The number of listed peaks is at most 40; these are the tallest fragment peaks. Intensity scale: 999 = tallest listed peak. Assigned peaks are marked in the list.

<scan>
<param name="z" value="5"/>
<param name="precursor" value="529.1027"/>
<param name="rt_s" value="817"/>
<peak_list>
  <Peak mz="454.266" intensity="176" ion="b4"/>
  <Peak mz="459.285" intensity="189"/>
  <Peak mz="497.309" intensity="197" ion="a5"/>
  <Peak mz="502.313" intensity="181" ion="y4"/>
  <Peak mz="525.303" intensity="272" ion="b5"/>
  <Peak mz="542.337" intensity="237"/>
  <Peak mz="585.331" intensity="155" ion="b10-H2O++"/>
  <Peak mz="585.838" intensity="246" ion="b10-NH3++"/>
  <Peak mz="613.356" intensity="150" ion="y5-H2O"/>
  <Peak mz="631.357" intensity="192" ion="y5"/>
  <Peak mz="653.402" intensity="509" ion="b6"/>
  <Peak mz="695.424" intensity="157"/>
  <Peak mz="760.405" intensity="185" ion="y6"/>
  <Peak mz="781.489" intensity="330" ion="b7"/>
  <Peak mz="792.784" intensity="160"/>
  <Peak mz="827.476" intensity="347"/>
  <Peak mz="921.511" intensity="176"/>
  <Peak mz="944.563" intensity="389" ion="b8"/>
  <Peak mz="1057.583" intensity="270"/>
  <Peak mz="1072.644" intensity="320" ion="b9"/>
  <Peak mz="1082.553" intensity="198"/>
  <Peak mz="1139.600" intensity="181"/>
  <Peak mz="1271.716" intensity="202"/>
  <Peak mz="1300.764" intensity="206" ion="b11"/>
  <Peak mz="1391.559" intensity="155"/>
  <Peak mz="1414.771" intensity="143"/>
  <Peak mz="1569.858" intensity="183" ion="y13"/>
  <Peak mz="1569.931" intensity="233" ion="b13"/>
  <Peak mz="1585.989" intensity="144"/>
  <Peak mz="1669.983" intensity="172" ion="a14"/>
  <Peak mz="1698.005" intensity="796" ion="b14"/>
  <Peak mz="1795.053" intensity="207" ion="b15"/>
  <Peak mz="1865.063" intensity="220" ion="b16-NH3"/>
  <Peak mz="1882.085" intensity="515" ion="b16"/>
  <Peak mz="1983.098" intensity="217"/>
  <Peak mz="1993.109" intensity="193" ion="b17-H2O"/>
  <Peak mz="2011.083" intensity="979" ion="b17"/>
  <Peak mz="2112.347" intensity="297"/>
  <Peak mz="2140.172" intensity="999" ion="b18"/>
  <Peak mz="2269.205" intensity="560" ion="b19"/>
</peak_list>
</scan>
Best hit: RIPSAKKYKDIIRQPSEEEIIK
Confidence: confident, 99%
Molecular formula: C118H201N33O35
Theoretical neutral mass: 2640.4963 Da
Backbone bonds with an ion: 14 of 21
Organism: Rattus norvegicus
Residues the ladder does not order: R1-S4, D10-I11, I12-R13, I20-K22

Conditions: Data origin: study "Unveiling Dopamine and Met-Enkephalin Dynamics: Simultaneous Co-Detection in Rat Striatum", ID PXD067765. Organism of origin: Rattus norvegicus. Which protease was used? None; the peptides were measured undigested. For these measurements the instrument was timsTOF Pro 2.